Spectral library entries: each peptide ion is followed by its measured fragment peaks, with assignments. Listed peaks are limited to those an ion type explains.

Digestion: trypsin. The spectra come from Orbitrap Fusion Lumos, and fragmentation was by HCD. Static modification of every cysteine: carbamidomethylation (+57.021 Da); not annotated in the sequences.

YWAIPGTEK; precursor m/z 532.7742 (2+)
84.04 -> 11 immonium E-18
84.08 -> 8 immonium K-17
86.10 -> 68 immonium L/I
102.06 -> 6 immonium E
129.10 -> 22 y_1-18
130.09 -> 5 y_1-17
136.08 -> 100 immonium Y
147.11 -> 10 y_1
159.09 -> 16 immonium W
314.17 -> 6 y_6-17^2
322.16 -> 58 a_2
350.15 -> 42 b_2
385.17 -> 8 int(PGTE)
421.19 -> 24 b_3
442.73 -> 7 y_8-17^2
513.27 -> 12 y_5-18
644.36 -> 19 y_6
715.40 -> 75 y_7
901.48 -> 8 y_8
Match confidence: 0.99

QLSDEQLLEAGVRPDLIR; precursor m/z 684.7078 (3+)
175.12 -> 26 y_1
214.16 -> 29 a_2
228.13 -> 91 int(AGV)
242.15 -> 16 b_2
498.80 -> 19 y_9^2
563.32 -> 23 y_10^2
619.87 -> 33 y_11^2
676.41 -> 38 y_12^2
678.71 -> 100 parent-18^3
740.44 -> 30 y_13^2
804.96 -> 21 y_14^2
862.47 -> 18 y_15^2
905.99 -> 80 y_16^2
Match confidence: 0.99